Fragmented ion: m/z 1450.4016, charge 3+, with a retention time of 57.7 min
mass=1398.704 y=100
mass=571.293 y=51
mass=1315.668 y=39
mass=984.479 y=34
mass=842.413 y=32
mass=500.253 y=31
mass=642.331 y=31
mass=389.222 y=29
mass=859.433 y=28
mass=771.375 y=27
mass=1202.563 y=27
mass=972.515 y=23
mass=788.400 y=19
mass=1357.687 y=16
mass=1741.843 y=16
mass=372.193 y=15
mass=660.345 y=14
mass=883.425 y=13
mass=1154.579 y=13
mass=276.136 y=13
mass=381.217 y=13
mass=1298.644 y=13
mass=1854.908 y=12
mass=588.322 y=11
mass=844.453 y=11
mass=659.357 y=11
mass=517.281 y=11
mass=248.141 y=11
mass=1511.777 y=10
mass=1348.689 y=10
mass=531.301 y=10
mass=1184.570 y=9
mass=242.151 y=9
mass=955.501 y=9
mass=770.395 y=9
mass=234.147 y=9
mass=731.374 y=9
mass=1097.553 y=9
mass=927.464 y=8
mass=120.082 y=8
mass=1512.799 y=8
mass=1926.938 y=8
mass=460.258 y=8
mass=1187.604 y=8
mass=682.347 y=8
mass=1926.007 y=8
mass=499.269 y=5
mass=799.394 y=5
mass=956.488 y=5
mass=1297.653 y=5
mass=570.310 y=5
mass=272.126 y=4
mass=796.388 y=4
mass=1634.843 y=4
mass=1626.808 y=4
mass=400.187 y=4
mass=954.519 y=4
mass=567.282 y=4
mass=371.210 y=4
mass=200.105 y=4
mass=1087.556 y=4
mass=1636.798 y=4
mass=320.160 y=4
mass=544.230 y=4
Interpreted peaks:
120.082  immonium F
234.147  y2
272.126  internal-AAE
381.217  y3
389.222  internal-QFL
400.187  internal-QAAE
460.258  internal-FLQA
517.281  internal-QFLQ
642.331  y12-H2O++
659.357  b6-H2O
682.347  y6
796.388  y7
883.425  y8
956.488  b17++
984.479  y9
1097.553  y10
1154.579  y11
1348.689  y25-NH3++
1398.704  y13
1511.777  y14
1626.808  y15
1741.843  y16
1854.908  y17
1926.938  b36-NH3++
Proposed peptide: [Acetyl]-AVIGFFKDVESDSAKQFLQAAEAIDDIPFGITSNSDVFSK
Confidence: moderate
Could also be: AVIGFFK[Acetyl]DVESDSAKQFLQAAEAIDDIPFGITSNSDVFSK [very low]
From protein: Protein disulfide-isomerase (P4HB, P07237) | Residues: 156-195 | Neutral mass: 4348.183 Da

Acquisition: organism=Homo sapiens. The spectra were recorded with HCD fragmentation.